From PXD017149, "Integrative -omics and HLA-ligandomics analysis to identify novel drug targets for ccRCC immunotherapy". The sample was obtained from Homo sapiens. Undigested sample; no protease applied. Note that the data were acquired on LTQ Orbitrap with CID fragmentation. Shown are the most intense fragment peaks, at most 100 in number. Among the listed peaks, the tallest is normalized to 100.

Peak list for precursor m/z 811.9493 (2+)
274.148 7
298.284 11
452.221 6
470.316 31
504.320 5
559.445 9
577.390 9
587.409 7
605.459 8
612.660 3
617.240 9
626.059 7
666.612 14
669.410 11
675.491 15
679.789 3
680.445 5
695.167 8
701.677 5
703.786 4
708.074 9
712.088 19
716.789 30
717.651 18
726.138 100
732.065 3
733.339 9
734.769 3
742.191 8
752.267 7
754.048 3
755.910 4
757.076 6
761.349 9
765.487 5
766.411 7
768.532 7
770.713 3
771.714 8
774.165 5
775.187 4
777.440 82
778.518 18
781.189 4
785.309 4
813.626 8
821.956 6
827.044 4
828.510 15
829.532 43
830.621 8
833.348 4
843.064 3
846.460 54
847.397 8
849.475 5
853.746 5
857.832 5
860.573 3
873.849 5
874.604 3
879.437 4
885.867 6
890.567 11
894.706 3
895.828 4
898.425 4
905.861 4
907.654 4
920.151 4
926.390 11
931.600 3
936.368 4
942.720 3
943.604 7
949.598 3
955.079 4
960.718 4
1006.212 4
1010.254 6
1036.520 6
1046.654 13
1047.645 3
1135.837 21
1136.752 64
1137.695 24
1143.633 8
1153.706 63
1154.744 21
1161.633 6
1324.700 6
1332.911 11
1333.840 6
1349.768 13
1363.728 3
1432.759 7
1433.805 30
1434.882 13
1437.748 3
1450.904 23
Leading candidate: QGLYDRLPPLPVTPG, fairly high, 90%
Monoisotopic mass: 1621.8828 Da
Bonds covered: 6 of 14
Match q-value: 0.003
Source protein: Synaptic vesicle membrane protein VAT-1 homolog (VAT1, Q99536)
Location: 97-111
Organism: Homo sapiens
Fragment assignments: 274.148 (y3+), 504.320 (int(PPLPV)), 733.339 (b6+), 777.440 (y8+), 846.460 (b7+), 890.567 (y9+), 1046.654 (y10+), 1047.645 (y10+ isotope), 1143.633 (y11-H2O+), 1161.633 (y11+), 1324.700 (y12+), 1349.768 (b12+), 1432.759 (b13-H2O+), 1433.805 (b13-NH3+)